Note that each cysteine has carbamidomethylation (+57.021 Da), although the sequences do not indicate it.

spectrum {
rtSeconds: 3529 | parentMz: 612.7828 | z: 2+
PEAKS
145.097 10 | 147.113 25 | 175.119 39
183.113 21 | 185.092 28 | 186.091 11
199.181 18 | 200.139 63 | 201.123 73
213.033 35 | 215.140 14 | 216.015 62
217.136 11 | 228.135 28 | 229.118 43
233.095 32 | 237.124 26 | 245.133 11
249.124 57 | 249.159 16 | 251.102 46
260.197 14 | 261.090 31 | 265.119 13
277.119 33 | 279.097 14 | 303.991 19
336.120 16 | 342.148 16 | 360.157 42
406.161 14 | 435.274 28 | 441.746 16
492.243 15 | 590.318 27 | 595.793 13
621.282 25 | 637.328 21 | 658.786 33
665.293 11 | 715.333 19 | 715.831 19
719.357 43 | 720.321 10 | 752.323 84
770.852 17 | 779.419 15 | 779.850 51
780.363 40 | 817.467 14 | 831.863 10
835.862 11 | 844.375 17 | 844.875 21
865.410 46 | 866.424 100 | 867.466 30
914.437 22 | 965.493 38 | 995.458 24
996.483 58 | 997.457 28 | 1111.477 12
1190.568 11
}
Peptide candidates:
1. LDMLMETESR - very strong
Formula: C49H85N13O19S2; Calculated monoisotopic mass: 1223.5526 Da; Backbone bonds with an ion: 7 of 9; Protein: Lysosomal alpha-glucosidase (GAA, Q9MYM4); Taxon: Bos taurus
Peaks accounted for: 175.119 [y1]; 492.243 [y4]; 621.282 [y5]; 752.323 [y6]; 865.410 [y7]; 1111.477 [y9]; 229.118 [b2]; 360.157 [b3]; 342.148 [b3-H2O]; 201.123 [a2]
Likely interfering peptide: EMVFEDTNLK [z=2] - 147.113 [y1]; 260.197 [y2]; 261.090 [b2]; 590.318 [y5]; 719.357 [y6]; 866.424 [y7]; 965.493 [y8]

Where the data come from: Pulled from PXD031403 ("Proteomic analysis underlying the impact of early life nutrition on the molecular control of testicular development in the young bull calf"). Species sampled: Bos taurus. Protein cleavage by trypsin. The fragmentation method was HCD, and the measurements were made on Q Exactive.